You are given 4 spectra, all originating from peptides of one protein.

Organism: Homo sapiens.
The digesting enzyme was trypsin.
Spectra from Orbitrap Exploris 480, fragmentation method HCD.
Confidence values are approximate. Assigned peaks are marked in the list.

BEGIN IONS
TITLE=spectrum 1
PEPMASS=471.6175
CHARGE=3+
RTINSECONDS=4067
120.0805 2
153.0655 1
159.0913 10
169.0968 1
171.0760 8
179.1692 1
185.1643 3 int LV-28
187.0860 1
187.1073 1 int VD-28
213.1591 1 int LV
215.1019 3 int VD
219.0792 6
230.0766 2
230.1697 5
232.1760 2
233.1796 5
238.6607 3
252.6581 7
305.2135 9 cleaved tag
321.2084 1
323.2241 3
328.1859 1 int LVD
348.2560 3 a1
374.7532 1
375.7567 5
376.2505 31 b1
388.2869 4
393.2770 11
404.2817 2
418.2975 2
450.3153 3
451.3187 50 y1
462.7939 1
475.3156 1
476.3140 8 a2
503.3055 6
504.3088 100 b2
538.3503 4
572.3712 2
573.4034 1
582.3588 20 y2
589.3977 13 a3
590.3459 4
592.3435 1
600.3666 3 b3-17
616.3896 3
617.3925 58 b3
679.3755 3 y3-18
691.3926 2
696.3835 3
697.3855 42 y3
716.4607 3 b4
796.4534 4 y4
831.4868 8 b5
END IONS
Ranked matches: {"(tmtpro)-AQLVDMK(tmtpro)": "near certain"}

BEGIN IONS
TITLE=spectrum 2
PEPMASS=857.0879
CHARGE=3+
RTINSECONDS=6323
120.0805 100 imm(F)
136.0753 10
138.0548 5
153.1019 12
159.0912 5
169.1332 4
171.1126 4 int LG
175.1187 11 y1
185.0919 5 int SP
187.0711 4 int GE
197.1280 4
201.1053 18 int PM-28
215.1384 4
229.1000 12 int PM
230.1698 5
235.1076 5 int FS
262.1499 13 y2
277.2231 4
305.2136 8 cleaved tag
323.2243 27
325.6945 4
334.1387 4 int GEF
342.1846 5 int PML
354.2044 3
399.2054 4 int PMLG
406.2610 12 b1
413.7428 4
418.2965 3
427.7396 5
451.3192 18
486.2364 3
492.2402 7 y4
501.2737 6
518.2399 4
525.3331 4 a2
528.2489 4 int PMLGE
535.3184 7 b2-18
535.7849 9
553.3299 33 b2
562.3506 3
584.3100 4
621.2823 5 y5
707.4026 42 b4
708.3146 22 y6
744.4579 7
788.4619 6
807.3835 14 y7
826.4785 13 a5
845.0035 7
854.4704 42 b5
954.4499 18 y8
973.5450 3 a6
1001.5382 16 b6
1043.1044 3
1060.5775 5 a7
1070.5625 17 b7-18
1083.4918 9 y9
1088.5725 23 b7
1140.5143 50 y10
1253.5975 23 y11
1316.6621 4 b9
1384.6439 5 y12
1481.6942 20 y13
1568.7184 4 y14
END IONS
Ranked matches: {"(tmtpro)-TFPGFFSPMLGEFVSETESR": "near certain"}

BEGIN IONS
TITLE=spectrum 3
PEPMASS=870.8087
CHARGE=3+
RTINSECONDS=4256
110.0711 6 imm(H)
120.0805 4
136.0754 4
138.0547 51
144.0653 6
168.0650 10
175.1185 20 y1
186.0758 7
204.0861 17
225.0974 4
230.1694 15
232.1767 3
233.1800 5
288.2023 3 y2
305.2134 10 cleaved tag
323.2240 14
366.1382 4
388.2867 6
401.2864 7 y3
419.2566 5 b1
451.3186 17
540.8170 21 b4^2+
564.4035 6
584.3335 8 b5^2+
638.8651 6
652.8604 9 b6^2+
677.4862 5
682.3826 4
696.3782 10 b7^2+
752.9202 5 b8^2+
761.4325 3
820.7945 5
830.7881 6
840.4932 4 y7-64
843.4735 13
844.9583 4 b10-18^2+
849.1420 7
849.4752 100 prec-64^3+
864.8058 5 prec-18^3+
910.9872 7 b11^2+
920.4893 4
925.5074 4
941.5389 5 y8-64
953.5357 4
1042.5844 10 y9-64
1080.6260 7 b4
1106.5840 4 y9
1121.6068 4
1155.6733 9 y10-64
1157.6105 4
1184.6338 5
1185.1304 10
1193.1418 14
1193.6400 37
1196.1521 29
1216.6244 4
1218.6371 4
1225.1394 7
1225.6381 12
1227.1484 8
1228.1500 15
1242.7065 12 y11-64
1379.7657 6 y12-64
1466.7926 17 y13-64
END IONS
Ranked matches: {"(tmtpro)-NNK(tmtpro)DSHSLTTNIM(ox)EILR": "near certain"}

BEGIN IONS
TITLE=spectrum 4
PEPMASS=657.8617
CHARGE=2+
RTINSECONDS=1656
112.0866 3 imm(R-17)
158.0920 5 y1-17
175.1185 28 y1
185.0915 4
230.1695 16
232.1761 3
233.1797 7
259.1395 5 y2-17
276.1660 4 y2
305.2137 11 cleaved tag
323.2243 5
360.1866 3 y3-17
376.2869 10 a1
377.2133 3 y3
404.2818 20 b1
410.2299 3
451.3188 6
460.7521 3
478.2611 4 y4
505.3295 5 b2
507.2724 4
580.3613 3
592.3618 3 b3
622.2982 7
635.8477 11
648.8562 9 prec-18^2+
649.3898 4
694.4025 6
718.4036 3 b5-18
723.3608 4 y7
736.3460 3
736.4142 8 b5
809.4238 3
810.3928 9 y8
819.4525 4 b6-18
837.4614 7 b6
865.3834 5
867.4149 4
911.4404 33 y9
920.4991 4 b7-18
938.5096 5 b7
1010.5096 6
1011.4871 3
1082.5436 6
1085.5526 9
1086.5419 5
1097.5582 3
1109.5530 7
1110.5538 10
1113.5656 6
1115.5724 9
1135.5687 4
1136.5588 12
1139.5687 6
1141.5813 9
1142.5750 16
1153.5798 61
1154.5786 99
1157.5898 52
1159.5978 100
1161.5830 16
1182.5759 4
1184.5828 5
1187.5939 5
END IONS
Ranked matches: {"(tmtpro)-VTSGSTTTTR": "near certain"}

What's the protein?
Fibrinogen alpha chain (FGA, P02671).

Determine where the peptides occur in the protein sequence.
NNKDSHSLTTNIMEILR (98-114), AQLVDMK (161-167), VTSGSTTTTR (449-458), TFPGFFSPMLGEFVSETESR (528-547).

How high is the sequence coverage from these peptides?
Coverage by residue: 54 of 866 (6%).